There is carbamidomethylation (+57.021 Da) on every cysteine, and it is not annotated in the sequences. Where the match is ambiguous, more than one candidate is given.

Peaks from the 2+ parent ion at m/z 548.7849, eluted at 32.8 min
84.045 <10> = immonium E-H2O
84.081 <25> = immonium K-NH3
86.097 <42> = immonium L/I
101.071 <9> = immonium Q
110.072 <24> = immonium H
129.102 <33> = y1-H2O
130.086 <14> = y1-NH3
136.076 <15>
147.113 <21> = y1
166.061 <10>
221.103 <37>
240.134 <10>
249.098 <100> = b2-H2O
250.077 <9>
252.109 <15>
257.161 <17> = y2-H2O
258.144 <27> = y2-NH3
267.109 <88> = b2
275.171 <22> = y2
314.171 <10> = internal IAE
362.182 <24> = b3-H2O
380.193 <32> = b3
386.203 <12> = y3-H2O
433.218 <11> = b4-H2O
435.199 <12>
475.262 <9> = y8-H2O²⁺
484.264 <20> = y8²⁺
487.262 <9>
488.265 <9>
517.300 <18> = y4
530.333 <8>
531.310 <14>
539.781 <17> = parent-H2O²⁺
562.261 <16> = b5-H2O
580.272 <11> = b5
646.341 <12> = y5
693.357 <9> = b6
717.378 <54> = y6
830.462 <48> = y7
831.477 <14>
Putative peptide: EHIAELEQK
Probability: 0.99
Mods: none
Elemental formula: C47H77N13O17
Bond coverage: 8 of 8
Protein: Putative lipoprotein (PBR_1499, D8DTR5)
Position in protein: 104-112
Order not shown by the fragments: none

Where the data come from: The specimen is from Segatella baroniae B14. Recorded for this sample: strain: B14; material: cells; medium: M2-B. Proteins were digested with trypsin. Setup: Q Exactive HF, HCD.